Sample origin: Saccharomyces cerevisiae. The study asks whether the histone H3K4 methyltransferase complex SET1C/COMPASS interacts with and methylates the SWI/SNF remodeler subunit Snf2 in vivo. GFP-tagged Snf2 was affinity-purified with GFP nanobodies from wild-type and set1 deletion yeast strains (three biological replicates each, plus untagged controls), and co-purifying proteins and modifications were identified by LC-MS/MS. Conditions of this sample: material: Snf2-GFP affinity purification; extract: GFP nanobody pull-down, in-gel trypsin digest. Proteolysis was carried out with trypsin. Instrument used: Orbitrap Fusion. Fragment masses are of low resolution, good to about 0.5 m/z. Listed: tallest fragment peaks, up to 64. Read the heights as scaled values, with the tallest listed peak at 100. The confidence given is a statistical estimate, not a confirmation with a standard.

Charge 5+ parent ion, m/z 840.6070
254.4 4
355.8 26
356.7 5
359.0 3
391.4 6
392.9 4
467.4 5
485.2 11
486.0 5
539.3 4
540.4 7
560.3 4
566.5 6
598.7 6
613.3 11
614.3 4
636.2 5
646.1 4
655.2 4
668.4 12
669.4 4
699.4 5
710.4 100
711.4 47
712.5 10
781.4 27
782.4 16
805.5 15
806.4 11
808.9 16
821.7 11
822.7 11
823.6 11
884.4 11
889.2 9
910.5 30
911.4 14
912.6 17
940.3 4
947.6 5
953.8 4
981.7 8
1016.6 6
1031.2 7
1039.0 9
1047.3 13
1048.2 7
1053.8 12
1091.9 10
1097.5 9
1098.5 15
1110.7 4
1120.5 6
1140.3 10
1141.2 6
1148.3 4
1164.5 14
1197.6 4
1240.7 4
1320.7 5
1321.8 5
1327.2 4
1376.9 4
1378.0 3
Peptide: NPFNKPNIETGENHN(deam)GQSISNENDVKPISIEAPQFYR
Probability: 40%
Next best: N(deam)PFNKPNIETGENHNGQSISNENDVKPISIEAPQFYR (prob. 10%); NPFN(deam)KPNIETGENHNGQSISNENDVKPISIEAPQFYR (prob. 10%); NPFNKPNIETGEN(deam)HNGQSISNENDVKPISIEAPQFYR (prob. 10%)
Localization is not certain.
Measured neutral mass: 4197.999 Da
Assigned peaks (first sequence): 710.4 = y5, 711.4 = y5 isotope, 910.5 = y7, 781.4 = y6, 355.8 = y5++, 782.4 = y6 isotope, 911.4 = y7 isotope, 1047.3 = b19++, 613.3 = y4, 485.2 = y3, 1140.3 = b31+++, 1097.5 = b30+++, 889.2 = y15++, 391.4 = y6++, 1320.7 = y11, 1321.8 = y11 isotope, 614.3 = y4 isotope, 359.0 = b3